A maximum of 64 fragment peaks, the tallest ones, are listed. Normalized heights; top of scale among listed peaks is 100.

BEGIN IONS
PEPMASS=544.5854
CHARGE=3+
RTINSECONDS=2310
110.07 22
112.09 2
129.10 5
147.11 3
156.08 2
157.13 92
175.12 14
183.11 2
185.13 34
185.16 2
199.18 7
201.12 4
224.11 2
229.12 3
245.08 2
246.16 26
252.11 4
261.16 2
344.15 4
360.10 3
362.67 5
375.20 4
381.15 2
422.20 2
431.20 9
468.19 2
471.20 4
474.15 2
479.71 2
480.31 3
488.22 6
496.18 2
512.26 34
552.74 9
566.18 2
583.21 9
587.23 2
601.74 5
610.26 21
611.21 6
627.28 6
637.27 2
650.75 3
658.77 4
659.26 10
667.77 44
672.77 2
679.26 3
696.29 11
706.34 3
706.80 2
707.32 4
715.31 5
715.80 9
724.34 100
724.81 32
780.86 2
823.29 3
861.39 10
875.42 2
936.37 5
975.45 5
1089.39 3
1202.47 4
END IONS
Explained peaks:
mz,ion
175.12,y1 +R
246.16,y2 +A
375.20,y3 +E
512.26,y4 +H
627.28,y5 +D
724.34,y6 +P
362.67,y6^2
861.39,y7 +H
431.20,y7^2
975.45,y8 +N
488.22,y8^2
552.74,y9^2 +E
610.26,y10^2 +D
667.77,y11^2 +D
780.86,y13^2 +LL
185.13,b2 +AL
422.20,y7-H2O^2
479.71,y8-NH3^2
1202.47,y10-NH3
601.74,y10-NH3^2
658.77,y11-H2O^2
659.26,y11-NH3^2
715.31,y12-H2O^2
715.80,y12-NH3^2
157.13,a2
201.12,internal LD-CO
224.11,internal NH-CO
229.12,internal LD
245.08,internal DE
252.11,internal NH
344.15,internal LDD
360.10,internal DDE
381.15,internal ENH
474.15,internal DDEN
496.18,internal DENH
110.07,imm(H)
112.09,imm(R-NH3)
Sequence: ALLDDENHPDHEAR
Certainty: 0.99
PTMs: none; Elemental formula: C67H102N22O26; Theoretical neutral mass: 1630.7336 Da; Bonds covered: 13 of 13; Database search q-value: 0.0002; Precursor neutral mass: 1630.734 Da; Order not fixed by the main ion series: none

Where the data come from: The protein sample was treated with trypsin for digestion. The spectra come from Orbitrap Exploris 480, and fragmentation was by HCD.